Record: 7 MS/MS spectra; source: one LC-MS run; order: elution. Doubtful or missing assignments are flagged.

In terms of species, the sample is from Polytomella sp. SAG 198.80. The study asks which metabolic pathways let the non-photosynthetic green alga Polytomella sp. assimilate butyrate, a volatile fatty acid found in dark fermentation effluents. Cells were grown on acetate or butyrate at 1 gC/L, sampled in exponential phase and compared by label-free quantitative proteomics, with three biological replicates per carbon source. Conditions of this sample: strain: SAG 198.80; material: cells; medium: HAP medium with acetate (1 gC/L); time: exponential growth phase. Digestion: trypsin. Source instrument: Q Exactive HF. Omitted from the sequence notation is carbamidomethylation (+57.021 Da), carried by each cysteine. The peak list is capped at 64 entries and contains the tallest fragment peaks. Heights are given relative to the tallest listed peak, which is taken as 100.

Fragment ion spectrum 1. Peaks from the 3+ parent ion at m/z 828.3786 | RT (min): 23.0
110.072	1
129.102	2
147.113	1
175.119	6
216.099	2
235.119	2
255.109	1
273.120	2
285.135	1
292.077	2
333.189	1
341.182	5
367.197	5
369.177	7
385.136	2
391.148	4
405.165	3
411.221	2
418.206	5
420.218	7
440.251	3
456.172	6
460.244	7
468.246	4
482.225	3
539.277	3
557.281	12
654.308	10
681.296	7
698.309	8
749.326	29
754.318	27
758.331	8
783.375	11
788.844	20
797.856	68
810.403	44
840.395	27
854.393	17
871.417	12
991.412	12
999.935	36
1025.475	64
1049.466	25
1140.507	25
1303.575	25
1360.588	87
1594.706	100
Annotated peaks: imm. H at 110.072, y1 at 175.119, b2 at 216.099, int PH at 235.119, b3-H2O at 255.109, b3 at 273.120, int CM at 292.077, y3 at 333.189, b4-NH3 at 369.177, int VCM at 391.148, int CML at 405.165, y4 at 420.218, b5-NH3 at 468.246, y5-H2O at 539.277, y5 at 557.281, y14^2 at 749.326, b14^2 at 758.331, y7 at 783.375, y15-H2O^2 at 788.844, y15^2 at 797.856, y8 at 840.395, y16^2 at 854.393, b8-H2O at 871.417, y18-NH3^2 at 991.412, y18^2 at 999.935, y10 at 1025.475, y19^2 at 1049.466, y11 at 1140.507, y12 at 1303.575, y13 at 1360.588, y15 at 1594.706
Matches:
- QSGLVCMLPHGYDGQGPEHSSAR (firm, 99%)

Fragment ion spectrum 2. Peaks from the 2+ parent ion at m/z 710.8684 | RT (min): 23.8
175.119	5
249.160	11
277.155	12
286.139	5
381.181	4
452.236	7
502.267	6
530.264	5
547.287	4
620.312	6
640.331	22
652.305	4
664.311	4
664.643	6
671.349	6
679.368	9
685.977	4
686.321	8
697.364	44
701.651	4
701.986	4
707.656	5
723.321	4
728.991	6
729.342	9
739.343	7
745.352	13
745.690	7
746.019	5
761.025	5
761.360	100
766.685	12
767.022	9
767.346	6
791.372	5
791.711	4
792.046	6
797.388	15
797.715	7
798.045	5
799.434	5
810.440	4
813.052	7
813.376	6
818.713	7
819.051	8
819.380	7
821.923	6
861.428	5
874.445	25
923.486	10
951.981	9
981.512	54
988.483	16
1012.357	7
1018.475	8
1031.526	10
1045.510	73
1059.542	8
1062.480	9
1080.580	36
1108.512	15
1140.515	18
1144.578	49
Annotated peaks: y1 at 175.119, a2 at 249.160, b2 at 277.155, y6^2 at 381.181, b5-NH3 at 530.264, b5 at 547.287, y5 at 664.311, y6-CH4SO at 697.364, y6 at 761.360, y7 at 874.445, y9-CH4SO at 981.512, y8 at 988.483, y9 at 1045.510, y10-CH4SO at 1080.580, y10 at 1144.578
Matches:
- IYVGNLPM(ox)DVQR (firm, 99%)

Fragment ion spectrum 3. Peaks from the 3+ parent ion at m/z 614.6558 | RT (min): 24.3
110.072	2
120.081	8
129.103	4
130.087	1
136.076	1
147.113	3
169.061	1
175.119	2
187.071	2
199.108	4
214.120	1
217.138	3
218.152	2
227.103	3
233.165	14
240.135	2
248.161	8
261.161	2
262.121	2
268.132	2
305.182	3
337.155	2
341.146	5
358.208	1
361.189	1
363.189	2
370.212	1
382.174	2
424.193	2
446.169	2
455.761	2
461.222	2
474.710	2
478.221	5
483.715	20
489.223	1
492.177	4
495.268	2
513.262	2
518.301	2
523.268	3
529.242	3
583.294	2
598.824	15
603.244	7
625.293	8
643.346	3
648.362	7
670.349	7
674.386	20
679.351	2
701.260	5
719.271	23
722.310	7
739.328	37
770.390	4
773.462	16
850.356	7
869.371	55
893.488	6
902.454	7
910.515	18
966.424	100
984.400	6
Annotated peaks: imm. H at 110.072, imm. F at 120.081, y1-H2O at 129.103, y1-NH3 at 130.087, y1 at 147.113, b2-H2O at 169.061, b2 at 187.071, y2 at 218.152, b3-H2O at 268.132, y3 at 305.182, int VNF at 361.189, int VGVN at 370.212, b4-H2O at 382.174, int TNAH at 424.193, y9^2 at 455.761, y5 at 518.301, b5-H2O at 529.242, y12^2 at 598.824, y13^2 at 648.362, y7 at 674.386, y15-NH3^2 at 770.390, y8 at 773.462, y9-NH3 at 893.488, y9 at 910.515
Matches:
- EGVNFVTNAHVGVNVSAK (firm, 99%)

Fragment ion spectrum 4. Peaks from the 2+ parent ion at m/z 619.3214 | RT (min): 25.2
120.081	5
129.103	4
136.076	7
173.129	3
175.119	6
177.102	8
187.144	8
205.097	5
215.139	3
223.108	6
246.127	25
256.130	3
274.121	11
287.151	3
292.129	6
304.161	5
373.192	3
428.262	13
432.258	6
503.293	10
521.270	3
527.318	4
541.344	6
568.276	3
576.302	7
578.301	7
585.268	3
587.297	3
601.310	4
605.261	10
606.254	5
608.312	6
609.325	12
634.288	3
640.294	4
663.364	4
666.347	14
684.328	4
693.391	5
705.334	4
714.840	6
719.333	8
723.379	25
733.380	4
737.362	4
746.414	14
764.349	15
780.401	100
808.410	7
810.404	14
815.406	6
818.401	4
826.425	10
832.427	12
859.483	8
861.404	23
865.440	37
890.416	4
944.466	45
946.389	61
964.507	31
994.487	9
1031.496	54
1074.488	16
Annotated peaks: y1-H2O at 129.103, imm. Y at 136.076, a2 at 246.127, b2 at 274.121, b3 at 373.192, y6 at 693.391, y7 at 808.410, y8 at 865.440, y9 at 964.507, b10-NH3 at 1074.488
Matches:
- CLVGDYQAALK (good, 90%)
Likely interfering peptide: GFSYGGYAGLSR, 2+, precursor 617.80. Ions: y1 at 175.119, b2 at 205.097, b3 at 292.129, y4 at 432.258, y5 at 503.293, y7 at 723.379, y8 at 780.401

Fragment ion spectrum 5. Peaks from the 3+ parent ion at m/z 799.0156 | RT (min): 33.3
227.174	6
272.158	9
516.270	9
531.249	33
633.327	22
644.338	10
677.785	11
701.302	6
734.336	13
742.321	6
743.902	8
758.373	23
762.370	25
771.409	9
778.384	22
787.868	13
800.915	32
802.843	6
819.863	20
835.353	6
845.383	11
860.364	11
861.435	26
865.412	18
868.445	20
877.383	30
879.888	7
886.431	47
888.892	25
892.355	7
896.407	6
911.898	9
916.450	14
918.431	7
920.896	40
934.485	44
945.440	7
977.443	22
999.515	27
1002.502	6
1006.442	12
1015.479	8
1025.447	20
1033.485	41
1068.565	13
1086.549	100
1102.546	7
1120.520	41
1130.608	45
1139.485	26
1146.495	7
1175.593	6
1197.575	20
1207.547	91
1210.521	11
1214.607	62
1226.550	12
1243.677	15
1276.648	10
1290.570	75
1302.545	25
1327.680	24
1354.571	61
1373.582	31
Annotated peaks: y12^2 at 677.785, y15-CH4SO^2 at 860.364, y15^2 at 892.355, b8-NH3 at 896.407, y8 at 1006.442, y10 at 1210.521, y12-CH4SO at 1290.570, y12 at 1354.571
Matches:
- AQADLIDWQGSGM(ox)SIM(ox)EMSHR (speculative, 35%)
- AQADLIDWQGSGM(ox)SIMEM(ox)SHR (speculative, 15%)
- AQADLIDWQGSGMSIM(ox)EM(ox)SHR (speculative, 5%)

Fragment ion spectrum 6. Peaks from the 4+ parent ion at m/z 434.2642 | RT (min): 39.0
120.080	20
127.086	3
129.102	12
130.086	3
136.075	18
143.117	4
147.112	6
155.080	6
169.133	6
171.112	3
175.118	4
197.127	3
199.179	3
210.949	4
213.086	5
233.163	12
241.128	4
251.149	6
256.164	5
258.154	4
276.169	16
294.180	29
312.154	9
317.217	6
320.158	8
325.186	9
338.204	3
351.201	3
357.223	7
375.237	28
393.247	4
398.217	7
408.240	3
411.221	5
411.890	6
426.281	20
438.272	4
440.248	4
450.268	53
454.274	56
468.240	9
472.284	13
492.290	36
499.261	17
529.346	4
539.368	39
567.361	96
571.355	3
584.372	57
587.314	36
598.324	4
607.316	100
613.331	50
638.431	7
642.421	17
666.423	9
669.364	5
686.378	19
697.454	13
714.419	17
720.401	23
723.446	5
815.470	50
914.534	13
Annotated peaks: imm. F at 120.080, y1-H2O at 129.102, y1-NH3 at 130.086, y1 at 147.112, b2-NH3 at 241.128, b2 at 258.154, y3 at 317.217, int FLH at 398.217, y7^2 at 408.240, a4 at 426.281, b4 at 454.274, int TFLH at 499.261, b5 at 567.361, a6 at 638.431, b6 at 666.423, y6 at 714.419, b7 at 723.446, y7 at 815.470, y8 at 914.534
Matches:
- TRPVLVGPVTFLHIGK (firm, 98%)

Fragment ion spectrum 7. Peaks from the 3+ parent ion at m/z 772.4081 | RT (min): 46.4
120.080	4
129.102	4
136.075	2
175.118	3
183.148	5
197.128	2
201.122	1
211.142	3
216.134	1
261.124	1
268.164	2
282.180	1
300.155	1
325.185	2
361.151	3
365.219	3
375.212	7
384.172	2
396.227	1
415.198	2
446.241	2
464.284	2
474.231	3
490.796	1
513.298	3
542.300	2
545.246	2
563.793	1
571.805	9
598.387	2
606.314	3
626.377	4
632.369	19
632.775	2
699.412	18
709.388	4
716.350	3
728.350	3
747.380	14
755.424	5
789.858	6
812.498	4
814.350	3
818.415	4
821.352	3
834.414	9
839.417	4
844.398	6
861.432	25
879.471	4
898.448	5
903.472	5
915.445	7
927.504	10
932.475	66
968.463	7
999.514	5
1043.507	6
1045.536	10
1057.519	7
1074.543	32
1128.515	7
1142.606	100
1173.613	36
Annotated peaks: imm. F at 120.080, y1 at 175.118, int PI-CO at 183.148, int VP at 197.128, int TV at 201.122, int PI at 211.142, int PIA at 282.180, b5 at 513.298, y11^2 at 571.805, a6 at 598.387, b6 at 626.377, y6 at 632.369, b7 at 755.424, y8-NH3 at 844.398, y8 at 861.432, y9-NH3 at 915.445, y9 at 932.475, b9-H2O at 999.514, b10-NH3 at 1057.519, b10 at 1074.543, y11 at 1142.606, b11 at 1173.613
Matches:
- KGDVLLEFDGVPIANDGTVSLR (good, 90%)